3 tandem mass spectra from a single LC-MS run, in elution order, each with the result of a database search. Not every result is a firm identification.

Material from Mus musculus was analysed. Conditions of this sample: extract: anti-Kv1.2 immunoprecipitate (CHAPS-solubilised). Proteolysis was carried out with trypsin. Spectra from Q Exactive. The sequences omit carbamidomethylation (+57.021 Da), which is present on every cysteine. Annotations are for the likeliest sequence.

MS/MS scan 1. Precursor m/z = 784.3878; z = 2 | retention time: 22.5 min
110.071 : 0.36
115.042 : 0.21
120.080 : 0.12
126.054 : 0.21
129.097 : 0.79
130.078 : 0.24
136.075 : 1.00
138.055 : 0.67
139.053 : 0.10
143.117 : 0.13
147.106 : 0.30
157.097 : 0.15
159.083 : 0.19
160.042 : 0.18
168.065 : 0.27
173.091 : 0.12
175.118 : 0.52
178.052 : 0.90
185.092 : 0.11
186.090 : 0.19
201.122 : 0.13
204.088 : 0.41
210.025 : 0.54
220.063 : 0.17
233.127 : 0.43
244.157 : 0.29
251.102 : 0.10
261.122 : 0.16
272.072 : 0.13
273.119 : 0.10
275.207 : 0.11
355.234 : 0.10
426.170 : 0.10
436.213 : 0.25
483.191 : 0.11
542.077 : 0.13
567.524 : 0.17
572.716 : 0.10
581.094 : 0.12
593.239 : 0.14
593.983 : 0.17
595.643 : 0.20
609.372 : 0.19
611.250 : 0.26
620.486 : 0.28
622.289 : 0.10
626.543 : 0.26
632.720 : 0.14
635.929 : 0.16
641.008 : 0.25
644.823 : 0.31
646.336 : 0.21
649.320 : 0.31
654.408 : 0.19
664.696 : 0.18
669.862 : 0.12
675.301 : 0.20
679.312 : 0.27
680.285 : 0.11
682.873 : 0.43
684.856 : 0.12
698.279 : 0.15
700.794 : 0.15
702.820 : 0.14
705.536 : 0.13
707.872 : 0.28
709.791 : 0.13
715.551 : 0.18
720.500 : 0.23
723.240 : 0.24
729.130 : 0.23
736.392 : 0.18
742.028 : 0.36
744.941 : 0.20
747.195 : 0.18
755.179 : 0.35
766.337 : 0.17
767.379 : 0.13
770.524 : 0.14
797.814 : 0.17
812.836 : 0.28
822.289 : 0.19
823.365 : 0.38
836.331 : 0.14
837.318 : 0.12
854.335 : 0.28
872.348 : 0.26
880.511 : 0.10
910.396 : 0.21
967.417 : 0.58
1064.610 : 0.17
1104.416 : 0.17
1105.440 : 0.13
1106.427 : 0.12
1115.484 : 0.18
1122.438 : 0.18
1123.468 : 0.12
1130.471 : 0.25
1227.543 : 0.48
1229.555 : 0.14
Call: unassigned
A peptide near this m/z would explain some peaks: HGSGSGQSSSYSPYGSGSGWSSSR (3+), giving 175.118 (y1), 426.170 (b5), 436.213 (y4), 483.191 (b6), 611.250 (b7), 679.312 (y6), 823.365 (y8), 872.348 (b10), 910.396 (y9), 967.417 (y10), 1122.438 (b12), 1227.543 (y12)

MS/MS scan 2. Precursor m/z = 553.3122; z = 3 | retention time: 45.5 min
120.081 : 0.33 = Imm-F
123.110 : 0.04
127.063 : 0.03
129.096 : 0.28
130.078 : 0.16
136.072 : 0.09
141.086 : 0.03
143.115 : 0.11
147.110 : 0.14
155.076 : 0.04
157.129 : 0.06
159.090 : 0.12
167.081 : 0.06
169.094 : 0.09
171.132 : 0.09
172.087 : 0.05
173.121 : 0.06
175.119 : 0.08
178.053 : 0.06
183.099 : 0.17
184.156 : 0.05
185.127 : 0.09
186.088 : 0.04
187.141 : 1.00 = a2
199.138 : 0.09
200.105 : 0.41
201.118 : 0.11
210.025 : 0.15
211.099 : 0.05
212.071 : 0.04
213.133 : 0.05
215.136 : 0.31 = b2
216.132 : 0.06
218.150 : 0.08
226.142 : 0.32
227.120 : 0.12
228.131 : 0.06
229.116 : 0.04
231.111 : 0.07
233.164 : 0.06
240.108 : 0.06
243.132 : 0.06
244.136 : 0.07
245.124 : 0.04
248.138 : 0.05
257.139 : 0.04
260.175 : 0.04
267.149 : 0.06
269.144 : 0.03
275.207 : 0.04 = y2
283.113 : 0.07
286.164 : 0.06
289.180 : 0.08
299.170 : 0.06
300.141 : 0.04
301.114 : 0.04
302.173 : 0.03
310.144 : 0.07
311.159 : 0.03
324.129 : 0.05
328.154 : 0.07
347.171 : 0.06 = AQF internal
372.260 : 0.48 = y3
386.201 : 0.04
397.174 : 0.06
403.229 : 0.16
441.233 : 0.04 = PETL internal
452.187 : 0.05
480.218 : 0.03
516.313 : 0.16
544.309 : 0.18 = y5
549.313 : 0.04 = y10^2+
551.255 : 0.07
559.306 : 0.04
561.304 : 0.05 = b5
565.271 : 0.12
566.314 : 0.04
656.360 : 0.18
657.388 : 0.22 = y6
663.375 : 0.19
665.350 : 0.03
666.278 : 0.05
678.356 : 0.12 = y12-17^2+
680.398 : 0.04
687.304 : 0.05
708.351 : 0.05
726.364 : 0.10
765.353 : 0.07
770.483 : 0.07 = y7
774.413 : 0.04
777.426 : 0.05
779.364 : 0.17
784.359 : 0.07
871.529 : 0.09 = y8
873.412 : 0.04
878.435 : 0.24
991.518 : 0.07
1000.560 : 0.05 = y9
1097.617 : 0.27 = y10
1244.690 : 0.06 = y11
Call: TLAQFPETLLGDPKK - very high
Formula: C76H124N18O23
Bonds covered: 10 of 14
Order not shown by the fragments: T1-L2, A3-Q4, G11-D12

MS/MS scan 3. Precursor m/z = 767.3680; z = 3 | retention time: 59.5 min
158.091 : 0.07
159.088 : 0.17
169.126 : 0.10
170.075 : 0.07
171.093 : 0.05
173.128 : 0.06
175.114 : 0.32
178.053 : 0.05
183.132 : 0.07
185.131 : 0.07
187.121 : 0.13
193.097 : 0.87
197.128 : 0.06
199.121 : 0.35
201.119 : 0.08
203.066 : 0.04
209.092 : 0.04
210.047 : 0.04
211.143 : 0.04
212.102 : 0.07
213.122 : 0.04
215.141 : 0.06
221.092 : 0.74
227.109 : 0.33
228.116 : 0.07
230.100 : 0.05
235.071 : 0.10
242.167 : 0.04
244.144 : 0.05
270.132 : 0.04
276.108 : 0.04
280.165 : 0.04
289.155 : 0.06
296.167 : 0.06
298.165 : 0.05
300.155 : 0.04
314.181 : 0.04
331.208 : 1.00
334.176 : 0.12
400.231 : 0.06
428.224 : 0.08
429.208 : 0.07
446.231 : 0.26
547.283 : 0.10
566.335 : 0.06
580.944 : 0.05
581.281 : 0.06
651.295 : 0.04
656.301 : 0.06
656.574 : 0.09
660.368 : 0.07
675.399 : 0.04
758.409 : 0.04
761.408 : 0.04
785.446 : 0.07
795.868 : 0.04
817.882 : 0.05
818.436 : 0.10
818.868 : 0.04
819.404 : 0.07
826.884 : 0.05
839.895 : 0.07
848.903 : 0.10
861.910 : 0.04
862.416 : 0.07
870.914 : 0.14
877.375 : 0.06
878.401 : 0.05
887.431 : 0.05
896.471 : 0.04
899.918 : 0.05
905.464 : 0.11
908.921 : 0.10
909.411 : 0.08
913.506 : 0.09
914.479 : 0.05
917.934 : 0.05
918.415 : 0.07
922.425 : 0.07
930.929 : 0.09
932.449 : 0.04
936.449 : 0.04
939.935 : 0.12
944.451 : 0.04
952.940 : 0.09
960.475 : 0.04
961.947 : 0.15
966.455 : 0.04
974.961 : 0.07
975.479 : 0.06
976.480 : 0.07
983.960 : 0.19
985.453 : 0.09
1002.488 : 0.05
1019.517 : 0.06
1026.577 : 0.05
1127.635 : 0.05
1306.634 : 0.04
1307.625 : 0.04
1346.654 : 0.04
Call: unidentified